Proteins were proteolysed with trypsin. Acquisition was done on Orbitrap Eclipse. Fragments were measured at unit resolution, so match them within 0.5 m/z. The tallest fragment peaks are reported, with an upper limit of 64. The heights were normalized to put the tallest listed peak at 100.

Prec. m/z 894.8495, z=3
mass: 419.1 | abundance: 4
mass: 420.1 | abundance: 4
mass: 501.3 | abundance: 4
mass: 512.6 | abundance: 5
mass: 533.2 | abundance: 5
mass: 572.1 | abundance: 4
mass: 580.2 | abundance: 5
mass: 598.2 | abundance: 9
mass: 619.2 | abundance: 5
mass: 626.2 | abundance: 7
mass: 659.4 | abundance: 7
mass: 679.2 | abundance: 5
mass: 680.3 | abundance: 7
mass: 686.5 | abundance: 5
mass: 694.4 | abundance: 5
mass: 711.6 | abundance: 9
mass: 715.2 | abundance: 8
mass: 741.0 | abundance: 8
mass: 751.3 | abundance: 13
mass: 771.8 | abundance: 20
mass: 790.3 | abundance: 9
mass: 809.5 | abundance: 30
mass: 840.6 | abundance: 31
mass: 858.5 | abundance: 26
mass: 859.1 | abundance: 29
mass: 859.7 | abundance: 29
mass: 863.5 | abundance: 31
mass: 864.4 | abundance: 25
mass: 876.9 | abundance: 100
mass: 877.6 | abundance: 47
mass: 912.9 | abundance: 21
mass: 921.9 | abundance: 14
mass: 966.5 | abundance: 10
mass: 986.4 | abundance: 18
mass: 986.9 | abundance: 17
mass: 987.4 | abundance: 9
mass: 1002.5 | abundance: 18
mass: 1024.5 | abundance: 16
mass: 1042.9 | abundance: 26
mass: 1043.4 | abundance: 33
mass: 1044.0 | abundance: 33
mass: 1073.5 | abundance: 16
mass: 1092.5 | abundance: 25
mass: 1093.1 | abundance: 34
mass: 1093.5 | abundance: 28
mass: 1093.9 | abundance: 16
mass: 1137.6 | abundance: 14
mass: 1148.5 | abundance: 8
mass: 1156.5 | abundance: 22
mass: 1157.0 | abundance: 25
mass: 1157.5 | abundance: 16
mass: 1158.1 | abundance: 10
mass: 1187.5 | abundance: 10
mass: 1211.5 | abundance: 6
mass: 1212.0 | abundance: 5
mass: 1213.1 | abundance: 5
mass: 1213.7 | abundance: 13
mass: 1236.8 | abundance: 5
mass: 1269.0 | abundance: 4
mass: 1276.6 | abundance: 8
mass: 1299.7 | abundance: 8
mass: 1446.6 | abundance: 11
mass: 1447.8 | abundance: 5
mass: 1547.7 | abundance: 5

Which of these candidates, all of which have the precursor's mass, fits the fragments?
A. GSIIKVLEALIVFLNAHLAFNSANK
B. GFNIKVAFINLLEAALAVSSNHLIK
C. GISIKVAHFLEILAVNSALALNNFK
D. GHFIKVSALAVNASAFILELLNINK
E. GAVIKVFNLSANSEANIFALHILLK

A, peptide GSIIKVLEALIVFLNAHLAFNSANK. b and y ions matched: 26 for A, 7 for B, 8 for C, 8 for D and 4 for E.

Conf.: high, 99%
Peak identities:
m/z 877.6: y16-H2O++
m/z 1093.1: y20++
m/z 1043.4: y19++
m/z 840.6: b8
m/z 809.5: y22+++
m/z 1157.0: y21++
m/z 771.8: y21+++
m/z 1002.5: b19++
m/z 986.4: y18++
m/z 1024.5: b10
m/z 1137.6: b11
m/z 921.9: y17++
m/z 751.3: y7
m/z 1213.7: y22++
m/z 1446.6: y13
m/z 966.5: b18++
m/z 598.2: b6
m/z 711.6: b7 or b20-H2O+++
m/z 1299.7: y12
m/z 680.3: y6
m/z 1211.5: b23++
m/z 1236.8: b12
m/z 533.2: y5
m/z 580.2: b6-H2O
m/z 694.4: b7-NH3
m/z 1447.8: y13 13C
m/z 619.2: b12++
m/z 419.1: y4
m/z 1269.0: b24++
m/z 501.3: y9++